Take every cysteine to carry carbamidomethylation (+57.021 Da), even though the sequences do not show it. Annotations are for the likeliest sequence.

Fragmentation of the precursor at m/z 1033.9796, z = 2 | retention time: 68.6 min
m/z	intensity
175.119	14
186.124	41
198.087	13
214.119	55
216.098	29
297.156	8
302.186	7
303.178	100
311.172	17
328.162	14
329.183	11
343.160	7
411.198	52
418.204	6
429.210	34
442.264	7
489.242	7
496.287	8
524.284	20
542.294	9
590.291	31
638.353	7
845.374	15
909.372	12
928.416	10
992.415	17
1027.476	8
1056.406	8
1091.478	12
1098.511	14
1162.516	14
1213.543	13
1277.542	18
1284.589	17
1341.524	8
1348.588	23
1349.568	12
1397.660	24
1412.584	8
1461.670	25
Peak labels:
- 175.119: y1 +R
- 303.178: y2 +Q
- 418.204: y3 +D
- 489.242: y4 +A
- 590.291: y5 +T
- 909.372: y8 +GM[Oxidation]D
- 1056.406: y9 +M[Oxidation]
- 1412.584: y13
- 214.119: b2 +NV
- 328.162: b3 +N
- 429.210: b4 +T
- 542.294: b5 +I
- 845.374: y8-CH4SO
- 992.415: y9-CH4SO
- 1091.478: y10-CH4SO
- 1162.516: y11-CH4SO
- 1277.542: y12-CH4SO
- 1348.588: y13-CH4SO
- 1461.670: y14-CH4SO
- 411.198: b4-H2O
- 524.284: b5-H2O
- 638.353: b6-NH3
- 186.124: a2
- 198.087: int. NT-H2O
- 216.098: int. NT
- 311.172: int. NTI-H2O
- 329.183: int. NTI
- 442.264: int. NTIL
First choice: NVNTILADAVM[Oxidation]GM[Oxidation]DTADQR (secure, 99%)
Molecular formula: C82H139N25O33S2
Error: +1.8 ppm
Cleavages seen: 12 of 18
Order taken from the database: N1-V2, A7-V10, G12-D14

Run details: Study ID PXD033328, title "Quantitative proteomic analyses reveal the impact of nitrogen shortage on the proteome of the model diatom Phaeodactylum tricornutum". This one is from Phaeodactylum tricornutum. Sample details: strain: Pt1 CCMP2561; material: cells; time: 7 days. The sample was digested using trypsin. Recorded with HCD fragmentation (instrument: Q Exactive HF).